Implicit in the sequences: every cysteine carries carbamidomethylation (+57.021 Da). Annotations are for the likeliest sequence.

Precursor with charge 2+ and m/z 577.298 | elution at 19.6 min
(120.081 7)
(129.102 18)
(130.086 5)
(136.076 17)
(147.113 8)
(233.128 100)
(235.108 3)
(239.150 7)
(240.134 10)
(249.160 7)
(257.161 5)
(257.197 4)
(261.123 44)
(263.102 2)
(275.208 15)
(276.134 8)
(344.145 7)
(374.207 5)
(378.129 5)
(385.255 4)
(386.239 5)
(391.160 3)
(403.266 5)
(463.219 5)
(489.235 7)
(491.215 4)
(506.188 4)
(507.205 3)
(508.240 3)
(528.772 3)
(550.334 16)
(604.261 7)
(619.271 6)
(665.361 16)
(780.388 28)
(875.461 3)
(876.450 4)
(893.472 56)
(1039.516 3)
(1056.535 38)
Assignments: 233.128 (a(2)); 893.472 (y(7)); 261.123 (b(2)); 1056.535 (y(8)); 780.388 (y(6)); 129.102 (y(1)-H2O); 136.076 (imm Y); 665.361 (y(5)); 550.334 (y(4)); 275.208 (y(2)); 147.113 (y(1)); 276.134 (internal-FQ); 344.145 (internal-LDD); 489.235 (b(4)); 120.081 (imm F); 604.261 (b(5)); 130.086 (y(1)-NH3); 403.266 (y(3)); 374.207 (b(3)); 378.129 (internal-DDF); 257.161 (internal-QK); 386.239 (y(3)-NH3); 385.255 (y(3)-H2O); 257.197 (y(2)-H2O); 491.215 (internal-LDDF); 876.450 (y(7)-NH3); 506.188 (internal-DDFQ); 528.772 (y(8)^2); 875.461 (y(7)-H2O); 1039.516 (y(8)-NH3); 391.160 (internal-DFQ); 507.205 (internal-YLDD); 235.108 (internal-DF-CO); 263.102 (internal-DF)
Proposed peptide: PYLDDFQKK
Certainty: very high, 99%
Also possible: nothing close
Mods: none; Elemental formula: C54H80N12O16; Matched intensity: 93%; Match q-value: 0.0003; Taxon: Homo sapiens; Measured neutral mass: 1152.581 Da; Peptide ends: one end was not made by the enzyme

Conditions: Source species: Homo sapiens. Conditions of this sample: material: serum; clinical group: HLA-conferred type 1 diabetes risk; time: time of delivery. The proteins were cleaved with trypsin. Spectra from Q Exactive HF, fragmentation method HCD.